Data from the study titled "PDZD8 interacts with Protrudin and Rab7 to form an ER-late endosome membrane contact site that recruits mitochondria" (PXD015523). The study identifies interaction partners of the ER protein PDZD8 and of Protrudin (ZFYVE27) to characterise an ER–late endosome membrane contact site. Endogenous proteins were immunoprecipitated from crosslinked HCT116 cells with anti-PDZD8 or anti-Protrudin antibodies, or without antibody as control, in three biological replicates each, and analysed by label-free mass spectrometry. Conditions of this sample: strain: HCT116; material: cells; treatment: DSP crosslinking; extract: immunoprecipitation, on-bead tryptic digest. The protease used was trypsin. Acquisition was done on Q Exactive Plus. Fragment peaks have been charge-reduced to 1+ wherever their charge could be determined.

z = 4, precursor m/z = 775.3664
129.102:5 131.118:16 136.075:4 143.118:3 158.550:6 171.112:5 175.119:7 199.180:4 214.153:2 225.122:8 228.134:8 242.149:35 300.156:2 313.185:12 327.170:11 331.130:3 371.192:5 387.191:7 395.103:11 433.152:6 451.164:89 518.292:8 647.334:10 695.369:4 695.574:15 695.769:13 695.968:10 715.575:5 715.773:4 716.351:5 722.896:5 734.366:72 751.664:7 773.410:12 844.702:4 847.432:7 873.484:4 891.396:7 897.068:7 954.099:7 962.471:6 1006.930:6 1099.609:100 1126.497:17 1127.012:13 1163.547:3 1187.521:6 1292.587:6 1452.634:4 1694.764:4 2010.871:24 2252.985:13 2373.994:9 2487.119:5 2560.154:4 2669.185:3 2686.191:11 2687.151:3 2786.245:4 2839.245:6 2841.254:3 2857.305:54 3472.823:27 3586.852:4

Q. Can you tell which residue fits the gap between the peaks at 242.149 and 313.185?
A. Measured gap 71.036 versus residue mass 71.037: a match to alanine (A).

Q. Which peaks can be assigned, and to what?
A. {"175.119": "y1 +R", "518.292": "y4 +ETI", "647.334": "y5 +E", "734.366": "y6 +S", "962.471": "y8 +DI", "1163.547": "y10 +SN", "1292.587": "y11 +E", "1187.521": "y20^2", "2487.119": "y21 +L", "2786.245": "y24 +VEA", "2857.305": "y25 +A", "242.149": "b2 +LQ", "313.185": "b3 +A", "1126.497": "b20^2", "716.351": "y6-H2O", "2669.185": "y23-H2O", "225.122": "b2-NH3", "214.153": "a2", "300.156": "int AVE", "371.192": "int AVEA"}

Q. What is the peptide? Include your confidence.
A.
1. LQAVEALC[Carbamidomethyl]SSQHTHMIESNDISEETIR, 99%

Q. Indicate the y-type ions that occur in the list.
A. y1, y4, y5, y6, y8, y10, y11, y20, y21, y24 and y25.